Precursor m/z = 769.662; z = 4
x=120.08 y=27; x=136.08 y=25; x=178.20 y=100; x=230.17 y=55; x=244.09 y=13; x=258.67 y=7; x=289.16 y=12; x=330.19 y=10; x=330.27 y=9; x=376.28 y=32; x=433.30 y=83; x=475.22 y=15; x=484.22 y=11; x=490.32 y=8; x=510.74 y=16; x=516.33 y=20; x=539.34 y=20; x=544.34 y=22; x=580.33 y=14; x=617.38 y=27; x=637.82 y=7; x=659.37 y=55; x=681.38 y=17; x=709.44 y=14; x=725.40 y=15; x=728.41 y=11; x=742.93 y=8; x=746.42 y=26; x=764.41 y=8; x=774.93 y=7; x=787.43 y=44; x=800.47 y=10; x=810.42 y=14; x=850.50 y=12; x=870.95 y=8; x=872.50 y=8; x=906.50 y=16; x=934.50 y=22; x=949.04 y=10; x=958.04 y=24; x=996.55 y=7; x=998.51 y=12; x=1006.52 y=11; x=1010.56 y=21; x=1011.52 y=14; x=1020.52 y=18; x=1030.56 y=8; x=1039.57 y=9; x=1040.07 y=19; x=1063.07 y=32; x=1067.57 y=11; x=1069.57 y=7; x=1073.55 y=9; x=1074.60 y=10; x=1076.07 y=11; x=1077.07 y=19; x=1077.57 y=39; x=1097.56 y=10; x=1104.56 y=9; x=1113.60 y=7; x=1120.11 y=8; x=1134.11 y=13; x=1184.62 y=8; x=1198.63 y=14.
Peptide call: K[+229.1629]WDQFYSETLGRPTTLIETM[+15.9949]GK[+229.1629]
Match confidence: 98%
Mods: a TMT 6/10/11-plex tag on K1, oxidation on M20 and a TMT 6/10/11-plex tag on K22
Chemical formula: C133[13C]8H221N31[15N]2O41S
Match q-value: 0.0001
Protein: UDP-glucuronosyltransferase (Ugt2b36, Q3UEP4)
Location: 232-253
Taxon: Mus musculus
Order not fixed by the main ion series: K1-W2, S7-L10, P13-T15
Ion assignments: immonium F at 120.08 | immonium Y at 136.08 | tag ion at 230.17 | internal-DQ at 244.09 | b(3)++ at 330.19 | a(1)+ at 330.27 | y(1)+ at 376.28 | y(2)+ at 433.30 | y(3)-CH4SO+ at 516.33 | b(2)+ at 544.34 | y(3)+ at 580.33 | y(4)-CH4SO+ at 617.38 | b(3)+ at 659.37 | y(4)+ at 681.38 | y(12)-CH4SO++ at 742.93 | y(11)++ at 746.42 | y(12)++ at 774.93 | b(4)+ at 787.43 | y(5)+ at 810.42 | b(12)++ at 870.95 | a(5)+ at 906.50 | b(5)+ at 934.50 | b(15)-H2O++ at 1011.52 | b(15)++ at 1020.52 | a(6)+ at 1069.57 | b(16)++ at 1077.07 | b(16)++ 13C at 1077.57 | b(6)+ at 1097.56

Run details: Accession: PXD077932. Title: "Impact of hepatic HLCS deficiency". Sample from Mus musculus. Sample conditions: run type: fraction series; material: liver; genotype: Hlcs floxed; time: 24 h fasted; tmt mix: eGFP-injected control and iCre-injected Hlcs liver knockout; fraction: 8. Proteins were subjected to digestion with trypsin. For these measurements the instrument was Orbitrap Fusion Lumos and fragmentation was done by HCD.